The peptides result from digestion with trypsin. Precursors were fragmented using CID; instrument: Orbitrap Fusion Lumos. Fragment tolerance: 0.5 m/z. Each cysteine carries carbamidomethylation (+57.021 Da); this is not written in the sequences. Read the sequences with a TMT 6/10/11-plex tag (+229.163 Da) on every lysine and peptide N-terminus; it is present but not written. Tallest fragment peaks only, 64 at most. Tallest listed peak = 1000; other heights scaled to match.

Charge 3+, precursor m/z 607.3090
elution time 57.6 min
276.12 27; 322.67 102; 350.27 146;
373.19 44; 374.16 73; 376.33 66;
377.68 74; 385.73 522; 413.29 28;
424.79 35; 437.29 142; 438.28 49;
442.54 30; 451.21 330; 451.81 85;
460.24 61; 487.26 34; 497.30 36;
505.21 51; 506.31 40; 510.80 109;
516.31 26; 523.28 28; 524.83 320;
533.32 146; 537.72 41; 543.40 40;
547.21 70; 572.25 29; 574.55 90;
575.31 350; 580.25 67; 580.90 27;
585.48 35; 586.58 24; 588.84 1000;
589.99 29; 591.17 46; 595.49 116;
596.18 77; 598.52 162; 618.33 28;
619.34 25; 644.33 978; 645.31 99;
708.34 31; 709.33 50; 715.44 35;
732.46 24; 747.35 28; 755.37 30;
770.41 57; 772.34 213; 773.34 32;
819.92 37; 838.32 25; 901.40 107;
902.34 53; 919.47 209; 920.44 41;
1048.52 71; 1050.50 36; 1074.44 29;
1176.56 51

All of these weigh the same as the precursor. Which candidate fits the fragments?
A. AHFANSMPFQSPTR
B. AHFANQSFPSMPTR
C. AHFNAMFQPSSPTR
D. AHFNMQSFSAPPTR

Candidate C. How many b and y ions match? 11 for A, 10 for B, 21 for C and 8 for D.

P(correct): 99%
Explained peaks:
- y2 +TR, 276.12
- y3 +P, 373.19
- y5 +SS, 547.21
- y6 +P, 644.33
- y6++, 322.67
- y7 +Q, 772.34
- y8 +F, 919.47
- y9 +M, 1050.50
- y11++ +NA, 618.33
- b4++, 350.27
- b5 +A, 770.41
- b5++, 385.73
- b6 +M, 901.40
- b6++, 451.21
- b7 +F, 1048.52
- b7++, 524.83
- b8 +Q, 1176.56
- b8++, 588.84
- y7-NH3, 755.37
- y6 iso1, 645.31
- y7 iso1, 773.34
- b6 iso1, 902.34
- y8 iso1, 920.44